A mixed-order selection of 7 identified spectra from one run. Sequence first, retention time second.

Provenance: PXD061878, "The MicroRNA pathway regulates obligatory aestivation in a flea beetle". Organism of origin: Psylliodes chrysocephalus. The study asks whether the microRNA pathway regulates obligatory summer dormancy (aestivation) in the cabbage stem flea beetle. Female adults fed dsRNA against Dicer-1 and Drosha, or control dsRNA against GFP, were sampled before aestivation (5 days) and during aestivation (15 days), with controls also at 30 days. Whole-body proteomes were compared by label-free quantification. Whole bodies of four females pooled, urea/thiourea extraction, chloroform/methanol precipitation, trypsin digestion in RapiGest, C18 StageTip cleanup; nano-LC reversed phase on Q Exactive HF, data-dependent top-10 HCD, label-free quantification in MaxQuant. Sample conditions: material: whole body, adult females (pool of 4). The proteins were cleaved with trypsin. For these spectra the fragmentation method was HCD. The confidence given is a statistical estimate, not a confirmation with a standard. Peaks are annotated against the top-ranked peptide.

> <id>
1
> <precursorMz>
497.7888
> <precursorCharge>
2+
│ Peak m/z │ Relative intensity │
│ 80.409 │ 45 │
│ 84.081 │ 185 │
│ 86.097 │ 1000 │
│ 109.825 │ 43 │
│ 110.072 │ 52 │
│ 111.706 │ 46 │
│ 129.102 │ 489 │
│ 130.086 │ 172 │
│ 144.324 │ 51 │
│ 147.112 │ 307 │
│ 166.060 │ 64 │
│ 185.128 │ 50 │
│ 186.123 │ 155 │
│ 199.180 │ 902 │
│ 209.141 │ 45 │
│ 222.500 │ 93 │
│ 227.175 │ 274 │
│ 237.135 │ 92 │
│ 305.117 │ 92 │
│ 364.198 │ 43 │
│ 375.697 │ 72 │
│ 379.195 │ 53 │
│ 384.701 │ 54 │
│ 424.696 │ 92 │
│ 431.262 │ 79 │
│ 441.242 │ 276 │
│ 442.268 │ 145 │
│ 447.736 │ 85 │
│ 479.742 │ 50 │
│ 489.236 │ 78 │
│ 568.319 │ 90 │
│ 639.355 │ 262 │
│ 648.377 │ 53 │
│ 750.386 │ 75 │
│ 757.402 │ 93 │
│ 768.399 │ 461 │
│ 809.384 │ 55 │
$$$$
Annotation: 147.112 y1 +K, 431.262 y4 +ANV, 568.319 y5 +H, 639.355 y6 +A, 768.399 y7 +E, 384.701 y7^2+, 441.242 y8^2+ +I, 227.175 b2 +II, 129.102 y1-18, 130.086 y1-17, 750.386 y7-18, 375.697 y7-18^2+, 199.180 a2, 84.081 Imm-K-17, 86.097 Imm-L/I, 110.072 Imm-H
Proposed peptide: IIEAHANVK (prob. 0.99)
tR = 14.9 min

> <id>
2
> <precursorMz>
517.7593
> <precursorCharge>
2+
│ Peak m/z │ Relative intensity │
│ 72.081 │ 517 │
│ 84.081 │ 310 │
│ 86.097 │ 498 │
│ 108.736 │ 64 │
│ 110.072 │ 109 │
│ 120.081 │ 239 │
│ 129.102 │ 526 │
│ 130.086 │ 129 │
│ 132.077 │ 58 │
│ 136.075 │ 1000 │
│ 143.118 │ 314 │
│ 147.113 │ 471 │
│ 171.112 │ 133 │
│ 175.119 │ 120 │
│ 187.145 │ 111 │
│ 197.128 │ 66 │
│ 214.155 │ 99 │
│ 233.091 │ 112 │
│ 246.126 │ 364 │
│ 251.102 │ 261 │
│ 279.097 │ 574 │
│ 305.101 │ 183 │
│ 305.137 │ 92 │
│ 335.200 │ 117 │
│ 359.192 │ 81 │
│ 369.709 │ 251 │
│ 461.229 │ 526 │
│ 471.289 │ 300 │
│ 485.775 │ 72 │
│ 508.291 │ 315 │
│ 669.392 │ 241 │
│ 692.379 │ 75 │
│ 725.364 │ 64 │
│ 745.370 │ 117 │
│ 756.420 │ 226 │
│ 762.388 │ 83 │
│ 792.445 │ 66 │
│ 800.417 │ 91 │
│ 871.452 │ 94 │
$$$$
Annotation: 147.113 y1 +K, 471.289 y4 +PVQ, 669.392 y6 +PT, 335.200 y6^2+, 756.420 y7 +S, 871.452 y8 +D, 279.097 b2 +YD, 129.102 y1-18, 130.086 y1-17, 369.709 y7-18^2+, 251.102 a2, 197.128 internal PV, 72.081 Imm-V, 84.081 Imm-K-17, 136.075 Imm-Y
Proposed peptide: YDSPTPVQK (prob. 0.98)
tR = 16.2 min

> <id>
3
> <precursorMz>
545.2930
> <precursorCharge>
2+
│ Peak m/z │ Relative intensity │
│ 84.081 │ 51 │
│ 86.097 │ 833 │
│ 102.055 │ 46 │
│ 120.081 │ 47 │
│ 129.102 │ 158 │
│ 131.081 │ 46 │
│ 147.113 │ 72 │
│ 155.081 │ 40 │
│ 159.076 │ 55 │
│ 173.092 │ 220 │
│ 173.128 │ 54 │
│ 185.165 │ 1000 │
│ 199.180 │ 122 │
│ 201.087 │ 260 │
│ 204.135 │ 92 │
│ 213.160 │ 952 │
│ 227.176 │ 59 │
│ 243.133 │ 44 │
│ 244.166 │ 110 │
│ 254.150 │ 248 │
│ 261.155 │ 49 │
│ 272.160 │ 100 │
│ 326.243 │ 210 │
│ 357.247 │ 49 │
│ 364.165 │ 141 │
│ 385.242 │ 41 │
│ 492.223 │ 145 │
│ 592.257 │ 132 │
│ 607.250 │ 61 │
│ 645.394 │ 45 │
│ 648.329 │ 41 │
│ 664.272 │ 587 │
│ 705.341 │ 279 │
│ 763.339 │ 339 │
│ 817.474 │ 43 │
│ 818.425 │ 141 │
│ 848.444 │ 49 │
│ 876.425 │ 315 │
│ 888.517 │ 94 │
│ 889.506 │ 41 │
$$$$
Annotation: 147.113 y1 +K, 204.135 y2 +G, 261.155 y3 +G, 592.257 y6 +SDE, 705.341 y7 +I, 818.425 y8 +I, 159.076 b2 +AS, 272.160 b3 +L, 385.242 b4 +I, 129.102 y1-18, 254.150 b3-18, 131.081 a2, 244.166 a3, 357.247 a4, 84.081 Imm-K-17, 86.097 Imm-L/I, 102.055 Imm-E
Proposed peptide: ASLIISDEGGK (prob. 0.98)
tR = 26.2 min

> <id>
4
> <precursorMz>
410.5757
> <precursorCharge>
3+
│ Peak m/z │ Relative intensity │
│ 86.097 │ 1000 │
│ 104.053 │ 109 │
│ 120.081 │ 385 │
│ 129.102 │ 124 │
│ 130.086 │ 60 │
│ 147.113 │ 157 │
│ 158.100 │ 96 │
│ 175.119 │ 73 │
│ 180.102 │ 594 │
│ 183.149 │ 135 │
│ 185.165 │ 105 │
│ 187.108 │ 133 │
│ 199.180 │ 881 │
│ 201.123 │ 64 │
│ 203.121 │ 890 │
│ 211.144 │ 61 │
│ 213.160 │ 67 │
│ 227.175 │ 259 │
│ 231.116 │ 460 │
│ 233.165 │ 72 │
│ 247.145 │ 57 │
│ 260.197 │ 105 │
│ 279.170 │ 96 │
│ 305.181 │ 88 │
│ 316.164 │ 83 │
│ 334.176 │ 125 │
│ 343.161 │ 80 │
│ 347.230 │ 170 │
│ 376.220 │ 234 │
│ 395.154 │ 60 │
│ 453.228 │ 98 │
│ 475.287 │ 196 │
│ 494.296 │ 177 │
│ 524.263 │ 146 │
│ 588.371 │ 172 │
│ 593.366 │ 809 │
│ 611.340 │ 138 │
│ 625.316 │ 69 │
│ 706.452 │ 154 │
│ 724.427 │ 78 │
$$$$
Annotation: 147.113 y1 +K, 305.181 y3 +GT, 376.220 y4 +A, 475.287 y5 +V, 588.371 y6 +L, 343.161 b4, 129.102 y1-18, 130.086 y1-17, 180.102 y4-17^2+, 86.097 Imm-L/I
Proposed peptide: LGGDISVLVAGTK (prob. 0.99)
tR = 49.0 min

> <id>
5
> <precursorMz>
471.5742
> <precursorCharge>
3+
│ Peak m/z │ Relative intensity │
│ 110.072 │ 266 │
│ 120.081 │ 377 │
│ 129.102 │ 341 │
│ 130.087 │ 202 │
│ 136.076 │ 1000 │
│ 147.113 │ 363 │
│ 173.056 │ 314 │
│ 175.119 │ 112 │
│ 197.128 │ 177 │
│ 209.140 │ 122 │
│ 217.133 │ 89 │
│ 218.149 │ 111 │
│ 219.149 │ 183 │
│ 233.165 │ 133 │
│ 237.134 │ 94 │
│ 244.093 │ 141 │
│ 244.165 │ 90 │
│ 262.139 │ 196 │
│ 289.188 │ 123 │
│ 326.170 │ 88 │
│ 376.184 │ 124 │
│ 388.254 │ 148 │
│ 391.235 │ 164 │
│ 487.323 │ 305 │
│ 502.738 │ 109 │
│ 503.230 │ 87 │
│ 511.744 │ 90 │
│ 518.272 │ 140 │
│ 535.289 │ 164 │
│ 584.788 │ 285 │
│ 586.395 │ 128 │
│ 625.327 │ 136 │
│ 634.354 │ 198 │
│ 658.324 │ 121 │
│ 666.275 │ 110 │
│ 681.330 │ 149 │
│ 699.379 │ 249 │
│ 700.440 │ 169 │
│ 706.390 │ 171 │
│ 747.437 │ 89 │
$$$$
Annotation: 147.113 y1 +K, 391.235 y3 +PF, 535.289 y5 +GS, 634.354 y6 +V, 747.437 y7 +I, 625.327 y11^2+, 666.275 b5, 511.744 b9^2+, 129.102 y1-18, 130.087 y1-17, 502.738 b9-18^2+, 503.230 b9-17^2+, 110.072 Imm-H, 120.081 Imm-F, 136.076 Imm-Y
Proposed peptide: YNNHHIVGSPFK (prob. 0.99)
tR = 19.6 min

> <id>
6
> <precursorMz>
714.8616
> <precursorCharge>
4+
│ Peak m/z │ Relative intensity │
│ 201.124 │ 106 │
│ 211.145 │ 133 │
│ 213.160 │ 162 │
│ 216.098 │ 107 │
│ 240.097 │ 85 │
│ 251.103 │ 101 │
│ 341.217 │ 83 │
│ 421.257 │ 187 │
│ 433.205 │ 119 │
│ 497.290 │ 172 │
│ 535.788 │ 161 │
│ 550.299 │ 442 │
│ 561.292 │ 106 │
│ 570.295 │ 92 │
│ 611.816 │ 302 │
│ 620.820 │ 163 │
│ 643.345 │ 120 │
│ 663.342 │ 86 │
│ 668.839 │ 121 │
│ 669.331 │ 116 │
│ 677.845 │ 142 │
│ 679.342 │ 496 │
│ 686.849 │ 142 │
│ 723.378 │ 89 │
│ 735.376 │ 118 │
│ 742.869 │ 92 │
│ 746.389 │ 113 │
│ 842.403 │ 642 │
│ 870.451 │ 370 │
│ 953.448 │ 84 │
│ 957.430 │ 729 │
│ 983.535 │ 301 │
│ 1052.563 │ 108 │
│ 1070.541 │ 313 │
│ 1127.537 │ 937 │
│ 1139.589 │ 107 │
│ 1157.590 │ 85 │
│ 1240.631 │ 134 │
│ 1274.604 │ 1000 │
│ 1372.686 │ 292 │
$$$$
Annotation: 421.257 y3 +FVR, 550.299 y4 +E, 679.342 y5 +E, 842.403 y6 +Y, 957.430 y7 +D, 1127.537 y9 +GL, 1274.604 y10 +F, 742.869 y12^2+ +PL, 213.160 b2 +IV, 497.290 b4 +FH, 723.378 b6 +PE, 870.451 b7 +F, 983.535 b8 +L, 535.788 b9^2+ +S, 1157.590 b10 +S, 1372.686 b12 +TN, 686.849 b12^2+, 735.376 b13^2+ +P, 1052.563 b9-18, 1139.589 b10-18, 570.295 b10-18^2+, 1240.631 b11-18, 620.820 b11-18^2+, 677.845 b12-18^2+, 201.124 internal LS, 211.145 internal PL, 216.098 internal TN, 433.205 internal FGLD, 643.345 internal PLFGLD
Proposed peptide: IVFHPEFLSSTNPLFGLDYEEFVR (prob. 0.99)
tR = 81.9 min

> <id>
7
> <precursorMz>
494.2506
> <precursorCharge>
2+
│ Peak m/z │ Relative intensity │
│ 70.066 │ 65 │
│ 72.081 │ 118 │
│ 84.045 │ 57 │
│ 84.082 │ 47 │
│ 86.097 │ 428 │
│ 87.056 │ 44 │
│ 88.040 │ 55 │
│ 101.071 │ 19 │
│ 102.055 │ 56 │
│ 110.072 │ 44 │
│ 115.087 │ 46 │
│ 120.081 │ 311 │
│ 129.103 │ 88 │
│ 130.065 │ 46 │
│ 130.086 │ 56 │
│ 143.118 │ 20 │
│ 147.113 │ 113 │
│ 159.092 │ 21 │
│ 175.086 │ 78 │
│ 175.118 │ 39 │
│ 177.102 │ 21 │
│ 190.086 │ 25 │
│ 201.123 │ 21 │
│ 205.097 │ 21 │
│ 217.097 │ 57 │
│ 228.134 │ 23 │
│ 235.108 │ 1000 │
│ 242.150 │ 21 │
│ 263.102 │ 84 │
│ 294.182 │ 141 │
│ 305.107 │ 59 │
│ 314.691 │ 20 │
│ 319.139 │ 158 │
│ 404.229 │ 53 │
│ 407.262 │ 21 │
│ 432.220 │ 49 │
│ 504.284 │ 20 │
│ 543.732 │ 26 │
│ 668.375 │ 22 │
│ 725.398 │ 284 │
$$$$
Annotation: 147.113 y1 +K, 294.182 y2 +F, 407.262 y3 +I, 668.375 y5 +FN, 725.398 y6 +G, 263.102 b2 +DF, 129.103 y1-18, 130.086 y1-17, 504.284 y4-17, 88.040 a1, 235.108 a2, 177.102 internal FG-28, 205.097 internal FG, 228.134 internal NI, 319.139 internal GFN, 84.082 Imm-K-17, 86.097 Imm-L/I, 87.056 Imm-N, 120.081 Imm-F
Proposed peptide: DFGFNIFK (prob. 0.99)
tR = 70.7 min